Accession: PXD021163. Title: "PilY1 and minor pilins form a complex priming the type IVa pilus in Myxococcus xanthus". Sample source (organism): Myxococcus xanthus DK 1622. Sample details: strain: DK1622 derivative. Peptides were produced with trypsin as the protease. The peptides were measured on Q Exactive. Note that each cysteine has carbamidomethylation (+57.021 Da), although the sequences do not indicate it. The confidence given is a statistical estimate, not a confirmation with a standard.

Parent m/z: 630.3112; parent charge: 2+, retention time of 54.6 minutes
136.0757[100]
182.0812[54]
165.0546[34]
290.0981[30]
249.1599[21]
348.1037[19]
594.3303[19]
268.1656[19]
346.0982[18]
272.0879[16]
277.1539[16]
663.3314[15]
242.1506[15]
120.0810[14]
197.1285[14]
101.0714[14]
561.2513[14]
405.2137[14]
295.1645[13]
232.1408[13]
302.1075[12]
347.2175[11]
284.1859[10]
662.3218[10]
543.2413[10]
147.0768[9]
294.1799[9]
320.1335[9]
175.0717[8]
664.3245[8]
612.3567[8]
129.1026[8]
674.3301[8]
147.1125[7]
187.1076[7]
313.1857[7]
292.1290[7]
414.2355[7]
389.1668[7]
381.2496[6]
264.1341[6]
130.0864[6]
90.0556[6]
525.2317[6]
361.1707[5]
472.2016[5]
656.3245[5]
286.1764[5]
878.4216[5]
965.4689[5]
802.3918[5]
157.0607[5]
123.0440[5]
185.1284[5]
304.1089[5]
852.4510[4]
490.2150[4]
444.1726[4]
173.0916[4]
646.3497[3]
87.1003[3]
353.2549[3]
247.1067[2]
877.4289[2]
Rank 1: SSDVTALQYLY
Est. probability: 0.99
Lower-ranked matches: none
Modified residues: none; Chemical formula: C57H86N12O20; Precursor error: -0.2 ppm; Source protein: Protease B (prtB, Q1D8L5); Location: 255-265; Protein's organism: Myxococcus xanthus
Fragment matches:
101.0714,Q immonium
136.0757,Y immonium
147.0768,a(2)
157.0607,b(2)-H2O
175.0717,b(2)
182.0812,y(1)
268.1656,internal TAL-H2O
272.0879,b(3)-H2O
277.1539,y(2)-H2O
286.1764,internal TAL
290.0981,b(3)
295.1645,y(2)
313.1857,internal ALQ
361.1707,a(4)
389.1668,b(4)
405.2137,internal LQY
414.2355,internal TALQ
472.2016,b(5)-H2O
490.2150,b(5)
543.2413,b(6)-H2O
561.2513,b(6)
656.3245,b(7)-H2O
674.3301,b(7)
802.3918,b(8)